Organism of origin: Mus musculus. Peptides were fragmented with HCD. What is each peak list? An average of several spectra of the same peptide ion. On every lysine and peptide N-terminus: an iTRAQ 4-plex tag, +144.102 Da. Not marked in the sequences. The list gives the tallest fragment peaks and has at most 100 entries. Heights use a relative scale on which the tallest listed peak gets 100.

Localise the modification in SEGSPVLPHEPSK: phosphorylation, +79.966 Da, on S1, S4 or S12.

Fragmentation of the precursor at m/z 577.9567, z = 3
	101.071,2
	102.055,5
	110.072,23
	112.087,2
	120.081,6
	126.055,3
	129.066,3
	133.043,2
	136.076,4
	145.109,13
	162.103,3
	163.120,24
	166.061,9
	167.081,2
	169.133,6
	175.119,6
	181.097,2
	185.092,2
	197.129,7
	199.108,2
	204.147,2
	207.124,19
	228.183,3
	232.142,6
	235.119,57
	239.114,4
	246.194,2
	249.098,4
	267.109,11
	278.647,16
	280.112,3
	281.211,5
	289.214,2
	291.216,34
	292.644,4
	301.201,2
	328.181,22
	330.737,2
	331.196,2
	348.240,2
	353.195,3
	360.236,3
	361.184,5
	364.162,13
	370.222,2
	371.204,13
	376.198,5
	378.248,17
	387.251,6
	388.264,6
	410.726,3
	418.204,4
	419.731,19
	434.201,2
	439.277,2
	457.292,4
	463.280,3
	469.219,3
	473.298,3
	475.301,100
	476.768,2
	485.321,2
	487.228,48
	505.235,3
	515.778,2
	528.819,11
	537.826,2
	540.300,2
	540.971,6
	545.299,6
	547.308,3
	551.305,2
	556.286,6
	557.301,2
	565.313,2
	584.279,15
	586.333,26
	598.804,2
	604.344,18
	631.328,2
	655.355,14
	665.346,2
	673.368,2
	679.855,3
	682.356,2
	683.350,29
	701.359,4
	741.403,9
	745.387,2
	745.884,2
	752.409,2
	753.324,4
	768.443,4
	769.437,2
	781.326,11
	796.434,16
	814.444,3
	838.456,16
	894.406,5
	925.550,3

Compatible with b1 at 232.142, b2 at 361.184 and b3 at 418.204: S4. Not compatible: S1. Take y6++ at 419.731, y3 at 475.301 and y4 at 604.344: this evidence fits S4 and not S12. With the modification at S4, the peptide reads SEGS(+79.97)PVLPHEPSK.

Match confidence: firm
Annotated peaks:
y1: 291.216
y2: 378.248
y3: 475.301
y4: 604.344
y5: 741.403
y5++: 371.204
y6: 838.456
y6++: 419.731
b1: 232.142
b2: 361.184
b3: 418.204
b6: 781.326
b7: 894.406
y2-H2O: 360.236
y3-H2O: 457.292
y4-H2O: 586.333
y6-H2O++: 410.726
b4-H3PO4: 487.228
b5-H3PO4: 584.279
b6-H3PO4: 683.350
b7-H3PO4: 796.434
b9-H3PO4++: 515.778
a1: 204.147
a6: 753.324
precursor-H3PO4+++: 545.299
internal-PS-H2O: 167.081
internal-PV-CO: 169.133
internal-PS: 185.092
internal-PV: 197.129
internal-PH-CO: 207.124
internal-PH: 235.119
internal-HE-CO: 239.114
internal-HE-H2O: 249.098
internal-HE: 267.109
internal-PHE: 364.162
internal-PVLPHE: 673.368
Imm-E: 102.055
Imm-H: 110.072
cleaved tag: 145.109